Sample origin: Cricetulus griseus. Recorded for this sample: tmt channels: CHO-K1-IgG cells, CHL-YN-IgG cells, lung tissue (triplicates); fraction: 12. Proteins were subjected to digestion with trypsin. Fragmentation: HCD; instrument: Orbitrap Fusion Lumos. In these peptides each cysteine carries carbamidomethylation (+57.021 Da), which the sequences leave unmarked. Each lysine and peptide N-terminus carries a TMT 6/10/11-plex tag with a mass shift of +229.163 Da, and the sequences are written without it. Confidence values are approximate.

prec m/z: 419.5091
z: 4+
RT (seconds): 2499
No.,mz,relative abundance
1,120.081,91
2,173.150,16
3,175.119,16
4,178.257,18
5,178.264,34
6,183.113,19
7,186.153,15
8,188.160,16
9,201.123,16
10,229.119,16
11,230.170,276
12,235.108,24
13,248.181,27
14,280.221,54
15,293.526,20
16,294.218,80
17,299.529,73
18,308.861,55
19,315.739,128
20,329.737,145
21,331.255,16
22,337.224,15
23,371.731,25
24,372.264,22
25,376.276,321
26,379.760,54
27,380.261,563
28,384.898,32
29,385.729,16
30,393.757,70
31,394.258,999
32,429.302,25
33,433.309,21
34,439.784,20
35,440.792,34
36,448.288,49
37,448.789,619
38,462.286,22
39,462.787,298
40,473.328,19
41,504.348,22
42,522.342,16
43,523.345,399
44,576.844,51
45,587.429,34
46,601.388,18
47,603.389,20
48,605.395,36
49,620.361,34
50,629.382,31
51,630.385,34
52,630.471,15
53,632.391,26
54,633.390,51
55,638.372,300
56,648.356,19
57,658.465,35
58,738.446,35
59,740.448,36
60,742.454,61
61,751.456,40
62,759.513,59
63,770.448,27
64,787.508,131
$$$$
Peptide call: KAEHLDFK, probability 0.99
Calculated monoisotopic mass: 1674.0073 Da
Explained intensity: 58%
Bond coverage: 7 of 7
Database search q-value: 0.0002
Neutral mass: 1674.007 Da
Order not fixed by the main ion series: none
Interpreted peaks: 376.28 is y1, 523.35 is y2, 638.37 is y3, 751.46 is y4, 587.43 is b1, 294.22 is b1(2+), 658.47 is b2, 329.74 is b2(2+), 787.51 is b3, 394.26 is b3(2+), 462.79 is b4(2+), 308.86 is b4(3+), 576.84 is b6(2+), 384.90 is b6(3+), 620.36 is y3-H2O, 630.47 is a2, 759.51 is a3, 201.12 is internal LD-CO, 229.12 is internal LD, 120.08 is immonium F, 230.17 is cleaved tag